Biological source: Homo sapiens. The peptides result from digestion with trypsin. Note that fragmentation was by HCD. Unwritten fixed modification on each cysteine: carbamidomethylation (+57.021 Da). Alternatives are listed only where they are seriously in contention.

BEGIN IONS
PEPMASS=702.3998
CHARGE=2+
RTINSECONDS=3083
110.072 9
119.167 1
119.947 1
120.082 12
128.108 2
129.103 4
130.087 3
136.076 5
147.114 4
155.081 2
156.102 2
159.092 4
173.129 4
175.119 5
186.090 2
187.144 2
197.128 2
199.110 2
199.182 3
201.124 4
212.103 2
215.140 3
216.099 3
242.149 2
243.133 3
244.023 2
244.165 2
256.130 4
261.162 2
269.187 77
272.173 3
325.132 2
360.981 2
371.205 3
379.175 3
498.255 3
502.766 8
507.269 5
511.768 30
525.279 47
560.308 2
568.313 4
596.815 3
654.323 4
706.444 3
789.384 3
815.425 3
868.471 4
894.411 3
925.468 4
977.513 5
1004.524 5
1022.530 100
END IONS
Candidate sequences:
1) (+42.01)-ILIPGTLEPGHSK (prob. 99%)
Theoretical neutral mass: 1402.7820 Da
Error: +2.2 ppm
Intensity explained: 79%
Measured neutral mass: 1402.785 Da
Order not fixed by the main ion series: G5-L7, P9-G10, H11-S12
Annotated peaks: Imm-H = 110.07; a1 = 128.11; y1-H2O = 129.10; y1-NH3 = 130.09; y1 = 147.11; internal PG = 155.08; b1 = 156.10; internal TL-CO = 187.14; internal TL-H2O = 197.13; internal TL = 215.14; internal LE = 243.13; internal PGT = 256.13; b2 = 269.19; y3 = 371.21; internal PGHS = 379.18; internal PGTLE = 498.26; y10-H2O 2+ = 502.77; y5-H2O = 507.27; y10 2+ = 511.77; y5 = 525.28; y11 2+ = 568.31; y6 = 654.32; y9 = 925.47; y10-H2O = 1004.52; y10 = 1022.53